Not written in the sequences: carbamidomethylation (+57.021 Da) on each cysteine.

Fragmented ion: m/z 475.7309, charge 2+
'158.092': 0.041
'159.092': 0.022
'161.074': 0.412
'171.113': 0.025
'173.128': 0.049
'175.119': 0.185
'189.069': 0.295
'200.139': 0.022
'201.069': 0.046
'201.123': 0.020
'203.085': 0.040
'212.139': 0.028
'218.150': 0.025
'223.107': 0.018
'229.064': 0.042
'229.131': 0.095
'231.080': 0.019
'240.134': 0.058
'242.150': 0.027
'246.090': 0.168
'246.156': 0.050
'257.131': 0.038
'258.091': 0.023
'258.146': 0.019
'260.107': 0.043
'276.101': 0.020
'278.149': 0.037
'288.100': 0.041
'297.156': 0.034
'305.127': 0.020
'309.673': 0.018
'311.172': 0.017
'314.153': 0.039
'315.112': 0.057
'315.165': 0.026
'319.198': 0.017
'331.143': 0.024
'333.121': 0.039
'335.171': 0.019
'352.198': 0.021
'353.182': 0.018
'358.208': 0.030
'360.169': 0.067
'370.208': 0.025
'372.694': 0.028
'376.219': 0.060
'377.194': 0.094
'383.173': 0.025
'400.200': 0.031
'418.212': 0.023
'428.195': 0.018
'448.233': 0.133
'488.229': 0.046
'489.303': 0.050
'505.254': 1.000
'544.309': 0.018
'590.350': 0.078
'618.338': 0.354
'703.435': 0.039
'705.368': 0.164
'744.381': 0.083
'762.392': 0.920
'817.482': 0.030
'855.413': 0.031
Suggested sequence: GMGSLGAMAR
Assignment confidence: secure, 99%
Elemental formula: C37H67N13O12S2
Monoisotopic mass: 949.4474 Da
Explained intensity: 83%
Bonds covered: 8 of 9
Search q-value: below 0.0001
Assigned peaks: y1 175.119, y2 246.156, y3 377.194, y4 448.233, y5 505.254, y6 618.338, y6++ 309.673, y7 705.368, y8 762.392, b2 189.069, b3 246.090, b4 333.121, y1-NH3 158.092, y2-NH3 229.131, y3-NH3 360.169, y5-NH3 488.229, y8-H2O 744.381, y8-H2O++ 372.694, b4-H2O 315.112, b5-H2O 428.195, a2 161.074, a4 305.127, int. LG 171.113, int. SL-CO 173.128, int. SL 201.123, int. AM 203.085, int. GSL-H2O 240.134, int. LGA 242.150, int. MGS-H2O 258.091, int. GSL 258.146, int. GAM 260.107, int. MGS 276.101, int. GSLG 315.165, int. GAMA 331.143
Probably co-isolated: MNITIGTAK, charge 2, m/z 474.76; its peaks: y2 218.150, y3 319.198, y4 376.219, y5 489.303, y6 590.350, y7 703.435, y8 817.482

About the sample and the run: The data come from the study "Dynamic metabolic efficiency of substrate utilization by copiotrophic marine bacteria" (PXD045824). The study's record names Alteromonas macleodii and Ruegeria pomeroyi DSS-3. The sample: strain: DSS-3; material: cells; medium: acetate. Peptides were generated by digestion with trypsin. Which instrument? Orbitrap Fusion.